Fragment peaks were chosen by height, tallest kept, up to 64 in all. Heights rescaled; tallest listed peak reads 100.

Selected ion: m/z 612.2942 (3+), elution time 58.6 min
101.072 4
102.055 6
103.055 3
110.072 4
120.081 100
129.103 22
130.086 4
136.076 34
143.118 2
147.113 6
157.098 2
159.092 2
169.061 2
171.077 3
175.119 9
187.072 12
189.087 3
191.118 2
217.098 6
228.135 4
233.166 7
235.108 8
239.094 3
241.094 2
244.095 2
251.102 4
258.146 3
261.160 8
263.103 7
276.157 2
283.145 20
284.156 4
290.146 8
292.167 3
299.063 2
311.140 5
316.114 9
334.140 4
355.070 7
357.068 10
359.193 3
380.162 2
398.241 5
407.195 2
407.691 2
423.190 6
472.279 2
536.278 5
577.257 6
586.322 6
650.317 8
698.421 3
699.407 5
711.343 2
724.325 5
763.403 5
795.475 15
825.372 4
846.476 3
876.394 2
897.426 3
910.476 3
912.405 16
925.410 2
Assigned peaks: {"Q immonium": 101.072, "E immonium": 102.055, "F immonium": 120.081, "y1-H2O": 129.103, "y1-NH3": 130.086, "Y immonium": 136.076, "y1": 147.113, "int LN": 228.135, "int FL-CO": 233.166, "a2": 235.108, "int DQ": 244.095, "y2-H2O": 258.146, "int FL": 261.160, "b2": 263.103, "y2": 276.157, "int YK": 292.167, "y3-CH4SO": 359.193, "int DYK": 407.195, "y3": 423.190, "y4-CH4SO": 472.279, "y4": 536.278, "y5-CH4SO": 586.322, "y5": 650.317, "y6-CH4SO": 699.407, "y6": 763.403, "y7-CH4SO": 846.476, "y7": 910.476, "b7": 925.410}
Peptide: FDYKDQQFLNLM[+15.9949]EK 99%
Elemental formula: C83H123N19O26S
Intensity explained: 58%
Neutral mass: 1833.861 Da
Order not fixed by the main ion series: F1-D2, Y3-Q7

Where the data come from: The specimen is from Homo sapiens. Experimental condition: material: liver tissue; method: LC-MS/MS, Q Exactive HF. The proteins had been digested by trypsin. Fragment ions were generated by HCD.